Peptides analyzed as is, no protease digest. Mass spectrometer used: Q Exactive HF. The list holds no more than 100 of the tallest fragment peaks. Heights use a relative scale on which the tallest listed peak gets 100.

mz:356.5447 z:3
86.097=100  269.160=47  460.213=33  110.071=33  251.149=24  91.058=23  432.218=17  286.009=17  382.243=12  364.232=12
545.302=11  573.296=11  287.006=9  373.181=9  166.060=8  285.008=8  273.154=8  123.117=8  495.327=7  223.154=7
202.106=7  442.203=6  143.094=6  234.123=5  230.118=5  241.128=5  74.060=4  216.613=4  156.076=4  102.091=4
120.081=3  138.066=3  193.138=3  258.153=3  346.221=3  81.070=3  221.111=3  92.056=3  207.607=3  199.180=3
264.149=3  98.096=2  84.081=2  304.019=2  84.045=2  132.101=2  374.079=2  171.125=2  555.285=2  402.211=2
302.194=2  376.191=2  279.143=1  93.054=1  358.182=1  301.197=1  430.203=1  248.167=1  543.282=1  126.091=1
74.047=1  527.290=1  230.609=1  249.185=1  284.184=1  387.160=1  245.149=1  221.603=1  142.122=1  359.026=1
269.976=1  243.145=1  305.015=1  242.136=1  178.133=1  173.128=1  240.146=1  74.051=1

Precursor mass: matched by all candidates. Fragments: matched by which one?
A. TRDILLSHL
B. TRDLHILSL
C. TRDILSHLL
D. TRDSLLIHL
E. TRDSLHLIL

D - TRDSLLIHL.

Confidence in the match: near certain
Assigned peaks:
- y1, 132.101
- y2, 269.160
- y3, 382.243
- y4, 495.327
- y4++, 248.167
- b2, 258.153
- b3, 373.181
- b4, 460.213
- b4++, 230.609
- b5, 573.296
- y2-H2O, 251.149
- y3-H2O, 364.232
- b2-H2O, 240.146
- b2-NH3, 241.128
- b4-H2O, 442.203
- b4-H2O++, 221.603
- b5-H2O, 555.285
- a1, 74.060
- a4, 432.218
- a5, 545.302
- imm. L/I, 86.097
- imm. H, 110.071